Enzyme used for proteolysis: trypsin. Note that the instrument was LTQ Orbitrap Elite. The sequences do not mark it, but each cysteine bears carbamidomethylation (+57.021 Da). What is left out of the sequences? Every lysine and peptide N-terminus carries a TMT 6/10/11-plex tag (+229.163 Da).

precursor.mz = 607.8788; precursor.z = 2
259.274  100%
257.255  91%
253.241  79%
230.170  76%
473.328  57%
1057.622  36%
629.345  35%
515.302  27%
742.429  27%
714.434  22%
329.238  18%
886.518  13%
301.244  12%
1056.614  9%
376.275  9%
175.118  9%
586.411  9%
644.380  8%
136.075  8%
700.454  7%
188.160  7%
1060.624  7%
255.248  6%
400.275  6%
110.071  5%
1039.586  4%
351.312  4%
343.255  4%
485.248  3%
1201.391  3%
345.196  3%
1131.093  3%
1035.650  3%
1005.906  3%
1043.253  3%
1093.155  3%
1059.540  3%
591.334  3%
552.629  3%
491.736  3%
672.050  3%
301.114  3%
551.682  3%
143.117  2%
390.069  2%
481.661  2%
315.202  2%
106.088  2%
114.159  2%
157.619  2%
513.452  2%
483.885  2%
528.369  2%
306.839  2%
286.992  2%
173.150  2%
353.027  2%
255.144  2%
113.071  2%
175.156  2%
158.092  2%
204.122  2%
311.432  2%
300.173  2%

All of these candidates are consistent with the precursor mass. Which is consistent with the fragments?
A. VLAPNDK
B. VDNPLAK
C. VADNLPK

Answer: C
b and y ion matches: 3 for A, 3 for B and 10 for C.

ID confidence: 99%
Marked peaks:
whole tag: 230.17
y2: 473.33
b4: 629.35
b3: 515.30
b5: 742.43
a5: 714.43
b1: 329.24
y6: 886.52
a1: 301.24
y1: 376.28
y3: 586.41
y4: 700.45
b2: 400.28
ADN internal: 301.11